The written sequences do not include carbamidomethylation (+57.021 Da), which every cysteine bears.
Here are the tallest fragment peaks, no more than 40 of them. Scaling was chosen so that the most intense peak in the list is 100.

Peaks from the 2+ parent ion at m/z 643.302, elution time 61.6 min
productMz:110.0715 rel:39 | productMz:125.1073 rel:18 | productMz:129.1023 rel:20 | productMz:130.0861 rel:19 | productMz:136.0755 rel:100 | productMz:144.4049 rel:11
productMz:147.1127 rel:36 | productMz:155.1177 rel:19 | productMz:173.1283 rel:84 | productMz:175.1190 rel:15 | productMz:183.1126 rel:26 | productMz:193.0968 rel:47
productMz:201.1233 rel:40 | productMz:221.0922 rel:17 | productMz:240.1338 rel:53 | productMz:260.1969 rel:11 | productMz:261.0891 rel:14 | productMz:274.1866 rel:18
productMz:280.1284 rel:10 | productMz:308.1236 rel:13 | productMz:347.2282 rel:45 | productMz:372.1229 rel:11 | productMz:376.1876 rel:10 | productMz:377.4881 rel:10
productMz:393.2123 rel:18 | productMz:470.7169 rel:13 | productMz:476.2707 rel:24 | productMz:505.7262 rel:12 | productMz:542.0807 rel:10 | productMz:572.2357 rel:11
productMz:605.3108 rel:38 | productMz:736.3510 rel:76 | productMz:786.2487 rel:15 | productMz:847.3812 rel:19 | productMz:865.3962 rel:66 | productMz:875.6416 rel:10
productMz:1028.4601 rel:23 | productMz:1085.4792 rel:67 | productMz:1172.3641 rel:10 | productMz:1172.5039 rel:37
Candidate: LSGYEMEESIK
Est. probability: 0.99
Modifications: none | Backbone bonds with an ion: 10 of 10 | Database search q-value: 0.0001 | Order taken from the database: none
Explained peaks: y1 (147.1127) | y2 (260.1969) | y3 (347.2282) | y4 (476.2707) | y5 (605.3108) | y6 (736.3510) | y7 (865.3962) | y8 (1028.4601) | y9 (1085.4792) | y10 (1172.5039) | b2 (201.1233) | y1-H2O (129.1023) | y1-NH3 (130.0861) | y7-H2O (847.3812) | y8-H2O(2+) (505.7262) | b2-H2O (183.1126) | b3-H2O (240.1338) | a2 (173.1283) | int(GY-CO) (193.0968) | int(GY) (221.0922) | int(EM) (261.0891) | int(SGY) (308.1236) | imm Y (136.0755)

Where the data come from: The sample was taken from Sparus aurata. The sample: material: liver; trial: net handling; time: 45 days. Digested with trypsin. Spectra from Q Exactive.